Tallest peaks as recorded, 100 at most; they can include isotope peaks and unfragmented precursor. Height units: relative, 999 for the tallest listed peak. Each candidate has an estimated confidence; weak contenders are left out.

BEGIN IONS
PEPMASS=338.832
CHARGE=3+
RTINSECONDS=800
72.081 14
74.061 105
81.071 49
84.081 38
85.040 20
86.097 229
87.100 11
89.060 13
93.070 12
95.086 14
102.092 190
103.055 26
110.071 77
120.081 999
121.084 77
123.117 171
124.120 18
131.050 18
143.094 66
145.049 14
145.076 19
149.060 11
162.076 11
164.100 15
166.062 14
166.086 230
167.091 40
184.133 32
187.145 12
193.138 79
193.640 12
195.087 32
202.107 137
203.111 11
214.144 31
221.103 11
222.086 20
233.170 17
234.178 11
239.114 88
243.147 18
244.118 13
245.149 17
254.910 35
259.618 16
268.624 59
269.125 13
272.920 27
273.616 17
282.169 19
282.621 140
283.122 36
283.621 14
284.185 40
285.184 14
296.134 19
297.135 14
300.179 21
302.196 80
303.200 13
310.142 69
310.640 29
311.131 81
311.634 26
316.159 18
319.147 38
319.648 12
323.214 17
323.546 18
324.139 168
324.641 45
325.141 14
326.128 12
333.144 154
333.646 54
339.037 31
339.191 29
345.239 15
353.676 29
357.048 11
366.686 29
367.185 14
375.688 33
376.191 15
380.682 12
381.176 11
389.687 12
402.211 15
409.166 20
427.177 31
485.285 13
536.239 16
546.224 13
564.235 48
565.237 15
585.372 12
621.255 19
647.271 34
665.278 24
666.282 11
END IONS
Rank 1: THGMHTLAF
Certainty: confident, 99%
Mods: none
Theoretical neutral mass: 1013.4753 Da
Bond coverage: 7 of 8
Protein: E3 ubiquitin-protein ligase AMFR (AMFR, Q9UKV5)
Location: 210-218
Observed mass: 1013.474 Da
Matched peaks:
166.086,y1
239.114,b2
296.134,b3
427.177,b4
564.235,b5
282.621,b5++
665.278,b6
333.144,b6++
389.687,b7++
221.103,b2-H2O
409.166,b4-H2O
546.224,b5-H2O
273.616,b5-H2O++
647.271,b6-H2O
324.139,b6-H2O++
380.682,b7-H2O++
74.061,a1
536.239,a5
167.091,int HG-CO
195.087,int HG
326.128,int HGM
86.097,imm(L/I)
110.071,imm(H)
120.081,imm(F)
87.100,imm(L/I) M+1
121.084,imm(F) M+1
283.122,b5++ M+1
283.621,b5++ M+2
324.641,b6-H2O++ M+1
325.141,b6-H2O++ M+2
333.646,b6++ M+1
565.237,b5 M+1
666.282,b6 M+1

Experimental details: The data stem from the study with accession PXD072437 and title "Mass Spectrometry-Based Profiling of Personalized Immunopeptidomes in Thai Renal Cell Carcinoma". This one is from Homo sapiens. Sample conditions: material: kidney tumour tissue; clinical group: renal cell carcinoma; extract: HLA class I immunopeptides (W6/32 immunoprecipitation); fraction: 3. The workflow contained no protease digestion step. Measurements were performed with Q Exactive HF as the instrument.